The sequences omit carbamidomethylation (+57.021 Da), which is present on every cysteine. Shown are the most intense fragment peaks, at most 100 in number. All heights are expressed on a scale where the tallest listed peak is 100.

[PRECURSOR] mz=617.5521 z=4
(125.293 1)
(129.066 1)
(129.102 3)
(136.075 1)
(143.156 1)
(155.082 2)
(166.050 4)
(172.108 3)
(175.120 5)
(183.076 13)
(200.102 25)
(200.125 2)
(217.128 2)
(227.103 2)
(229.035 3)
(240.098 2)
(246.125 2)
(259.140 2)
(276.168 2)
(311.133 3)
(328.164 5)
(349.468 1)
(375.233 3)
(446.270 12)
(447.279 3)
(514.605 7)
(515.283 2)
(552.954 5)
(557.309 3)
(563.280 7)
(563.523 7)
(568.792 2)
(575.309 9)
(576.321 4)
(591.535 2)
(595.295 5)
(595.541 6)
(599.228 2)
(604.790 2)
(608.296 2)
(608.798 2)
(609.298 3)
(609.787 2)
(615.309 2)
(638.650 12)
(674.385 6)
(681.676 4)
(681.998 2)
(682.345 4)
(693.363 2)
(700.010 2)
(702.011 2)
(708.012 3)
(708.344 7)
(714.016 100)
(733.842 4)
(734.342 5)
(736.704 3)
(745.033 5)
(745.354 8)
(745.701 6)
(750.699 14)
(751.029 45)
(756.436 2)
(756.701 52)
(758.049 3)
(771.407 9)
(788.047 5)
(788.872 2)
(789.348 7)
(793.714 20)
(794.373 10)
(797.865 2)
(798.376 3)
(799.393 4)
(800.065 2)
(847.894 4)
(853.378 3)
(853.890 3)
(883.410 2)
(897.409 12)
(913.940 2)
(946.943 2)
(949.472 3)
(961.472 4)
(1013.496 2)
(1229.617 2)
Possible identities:
- AQQPEAGEDRRPAGGASDVEAVTR (0.99)
Modifications: none
Monoisotopic mass: 2466.1847 Da
Error: -2.2 ppm
Bond coverage: 15 of 23
Species: Homo sapiens
Annotation: 175.12 y1 +R | 276.17 y2 +T | 375.23 y3 +V | 446.27 y4 +A | 575.31 y5 +E | 674.39 y6 +V | 1229.62 y13 | 615.31 y13++ | 693.36 y14++ +R | 771.41 y15++ +R | 514.61 y15+++ | 552.95 y16+++ +D | 638.65 y19+++ +AGE | 681.68 y20+++ +E | 714.02 y21+++ +P | 756.70 y22+++ +Q | 799.39 y23+++ +Q | 200.10 b2 +AQ | 328.16 b3 +Q | 897.41 b18++ | 946.94 b19++ +V | 259.14 y2-NH3 | 557.31 y5-H2O | 1013.50 y20-NH3++ | 183.08 b2-NH3 | 311.13 b3-NH3 | 172.11 a2 | 129.07 AG internal | 227.10 PE internal | 599.23 PEAGED internal

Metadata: Taxonomy: Homo sapiens. Sample conditions: material: frontal cortex; clinical group: Alzheimer's disease. Protease for the digest: trypsin. MS instrument: Orbitrap Eclipse | fragmentation: HCD.